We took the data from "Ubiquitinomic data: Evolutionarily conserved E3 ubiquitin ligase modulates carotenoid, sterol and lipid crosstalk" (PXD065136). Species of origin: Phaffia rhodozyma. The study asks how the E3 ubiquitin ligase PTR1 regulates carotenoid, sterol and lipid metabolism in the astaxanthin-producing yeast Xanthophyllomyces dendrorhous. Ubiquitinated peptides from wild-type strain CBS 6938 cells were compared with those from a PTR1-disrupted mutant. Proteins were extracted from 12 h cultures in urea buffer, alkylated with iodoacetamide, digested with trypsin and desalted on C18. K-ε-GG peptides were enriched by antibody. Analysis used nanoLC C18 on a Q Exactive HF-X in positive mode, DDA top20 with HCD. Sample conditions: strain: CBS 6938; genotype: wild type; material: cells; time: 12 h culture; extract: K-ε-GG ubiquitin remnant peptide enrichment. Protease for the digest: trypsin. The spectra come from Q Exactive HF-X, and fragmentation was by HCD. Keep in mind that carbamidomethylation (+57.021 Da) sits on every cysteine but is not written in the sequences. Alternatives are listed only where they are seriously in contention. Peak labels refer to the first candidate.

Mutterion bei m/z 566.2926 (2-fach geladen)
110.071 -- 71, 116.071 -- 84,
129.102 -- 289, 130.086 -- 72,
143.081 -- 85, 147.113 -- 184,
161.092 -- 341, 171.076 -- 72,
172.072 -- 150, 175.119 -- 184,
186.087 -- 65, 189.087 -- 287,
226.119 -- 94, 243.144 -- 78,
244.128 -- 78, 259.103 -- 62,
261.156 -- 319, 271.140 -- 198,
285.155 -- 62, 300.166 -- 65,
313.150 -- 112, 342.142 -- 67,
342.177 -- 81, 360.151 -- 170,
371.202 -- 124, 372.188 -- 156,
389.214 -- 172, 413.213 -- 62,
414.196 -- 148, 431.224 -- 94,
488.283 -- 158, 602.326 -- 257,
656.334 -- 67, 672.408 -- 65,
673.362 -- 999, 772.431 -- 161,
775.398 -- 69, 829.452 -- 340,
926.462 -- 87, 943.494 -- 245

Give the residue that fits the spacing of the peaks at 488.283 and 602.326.
The distance between the peaks is 114.043, which fits the residue mass of asparagine (N), 114.043.

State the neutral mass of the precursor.
1130.571 Da, calculated as (m/z − 1.00728) × 2.

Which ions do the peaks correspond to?
147.113	y1 +K
261.156	y2 +N
389.214	y3 +Q
488.283	y4 +V
602.326	y5 +N
673.362	y6 +A
772.431	y7 +V
829.452	y8 +G
943.494	y9 +N
189.087	b2 +TS
360.151	b4 +NG
129.102	y1-H2O
130.086	y1-NH3
243.144	y2-H2O
244.128	y2-NH3
371.202	y3-H2O
372.188	y3-NH3
656.334	y6-NH3
926.462	y9-NH3
171.076	b2-H2O
342.142	b4-H2O
161.092	a2
172.072	int(NG)
186.087	int(AN)
259.103	int(SNG)
271.140	int(NGV)
285.155	int(VAN)
342.177	int(NVQ)
413.213	int(ANVQ)

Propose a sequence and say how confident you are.
1. TSNGVANVQNK, 99%

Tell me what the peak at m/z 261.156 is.
m/z 261.156 is assigned as y2, that is, the last 2 residues (NK), charge 1+.

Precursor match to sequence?
The theoretical m/z is 566.2913, which gives an error of +2.3 ppm.

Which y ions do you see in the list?
y1, y2, y3, y4, y5, y6, y7, y8 and y9.

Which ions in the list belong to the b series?
b2 and b4.